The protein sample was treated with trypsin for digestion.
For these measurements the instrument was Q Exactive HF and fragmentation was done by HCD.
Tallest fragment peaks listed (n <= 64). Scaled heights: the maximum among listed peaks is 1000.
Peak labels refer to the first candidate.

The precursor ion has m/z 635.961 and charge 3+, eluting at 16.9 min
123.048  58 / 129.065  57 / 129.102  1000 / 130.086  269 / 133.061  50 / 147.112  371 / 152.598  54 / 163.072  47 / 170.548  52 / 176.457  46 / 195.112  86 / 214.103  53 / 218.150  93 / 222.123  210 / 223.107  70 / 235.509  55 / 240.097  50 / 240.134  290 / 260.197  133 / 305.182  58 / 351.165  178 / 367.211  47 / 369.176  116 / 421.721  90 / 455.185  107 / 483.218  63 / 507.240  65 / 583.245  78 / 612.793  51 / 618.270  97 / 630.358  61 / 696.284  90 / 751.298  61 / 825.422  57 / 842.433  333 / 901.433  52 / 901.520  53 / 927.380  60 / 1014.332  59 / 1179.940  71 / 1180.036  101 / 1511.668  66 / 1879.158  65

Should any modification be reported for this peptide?
Yes, specifically cyclisation to pyroglutamate on the N-terminus.

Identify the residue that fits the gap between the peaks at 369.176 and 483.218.
The difference is 114.042, which corresponds to asparagine (N), residue mass 114.043.

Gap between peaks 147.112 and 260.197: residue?
The interval measures 113.085 and matches leucine or isoleucine (L/I), residue mass 113.084.

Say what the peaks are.
- y1+ +K, 147.112
- y2+ +L, 260.197
- y5+ +NQQ, 630.358
- y7+ +PD, 842.433
- y7++, 421.721
- b2+ +[Gln->pyro-Glu]-QK, 240.134
- b3+ +E, 369.176
- b4+ +N, 483.218
- b8+, 927.380
- y1-H2O+, 129.102
- y1-NH3+, 130.086
- b2-H2O+, 222.123
- b2-NH3+, 223.107
- b3-H2O+, 351.165
- b8-H2O++, 455.185
- b13-NH3++, 751.298
- int(PDNQQ), 583.245

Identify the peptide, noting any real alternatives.
[Gln->pyro-Glu]-QKENSDQNHPDNQQLK, secure, 99%

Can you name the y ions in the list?
y1, y2, y5 and y7.

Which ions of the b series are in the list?
b2, b3, b4 and b8.